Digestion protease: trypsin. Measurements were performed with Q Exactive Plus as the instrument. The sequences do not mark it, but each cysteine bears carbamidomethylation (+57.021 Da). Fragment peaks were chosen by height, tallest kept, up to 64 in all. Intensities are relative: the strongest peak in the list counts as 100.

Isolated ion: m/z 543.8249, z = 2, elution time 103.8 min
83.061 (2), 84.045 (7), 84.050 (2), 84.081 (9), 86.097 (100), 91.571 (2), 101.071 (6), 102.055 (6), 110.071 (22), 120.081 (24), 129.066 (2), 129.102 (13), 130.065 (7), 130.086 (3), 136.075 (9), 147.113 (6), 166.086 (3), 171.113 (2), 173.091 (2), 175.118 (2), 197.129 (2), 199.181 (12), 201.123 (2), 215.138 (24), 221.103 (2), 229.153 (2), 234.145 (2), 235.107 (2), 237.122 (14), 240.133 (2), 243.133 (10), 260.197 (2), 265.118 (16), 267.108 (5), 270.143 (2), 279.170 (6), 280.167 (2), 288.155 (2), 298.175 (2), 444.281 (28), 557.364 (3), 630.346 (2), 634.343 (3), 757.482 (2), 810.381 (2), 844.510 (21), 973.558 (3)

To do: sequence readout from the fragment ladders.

The neutral mass is 1085.635 Da for the 2+ precursor at m/z 543.8249.

y series, read from the C-terminus, beginning at water plus a proton (19.018):
y1 147.113: +128.095 = K
y2 260.197: +113.084 = L/I
y4 444.281: +184.084 = a gap that fits P + S (order open)
y5 557.364: +113.083 = L/I
y7 757.482: +200.118 = a gap that fits L/I + S, or T + V (order open)
y8 844.510: +87.028 = S
y9 973.558: +129.048 = E
Interval from the last y ion to the full peptide (MH+): 113.08 = L/I

These singly charged ions give only part of the sequence: LES[200.118 Da]L[184.084 Da]LK. Any L could be I.

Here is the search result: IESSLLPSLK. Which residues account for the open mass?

200.118: SL, 200.116 by calculation
184.084: PS, 184.085 by calculation
Whole peptide: calculated 1085.633 Da, measured 1085.635.

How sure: 0.99
Labelled peaks:
84.045	imm. E-18
84.081	imm. K-17
86.097	imm. L/I
102.055	imm. E
129.102	y(1)-18
130.086	y(1)-17
147.113	y(1)
201.123	int(SL)
215.138	a(2)
243.133	b(2)
260.197	y(2)
270.143	int(SSL-18)
280.167	int(LPS-18)
288.155	int(SSL)
298.175	int(LPS)
444.281	y(4)
557.364	y(5)
757.482	y(7)
844.510	y(8)
973.558	y(9)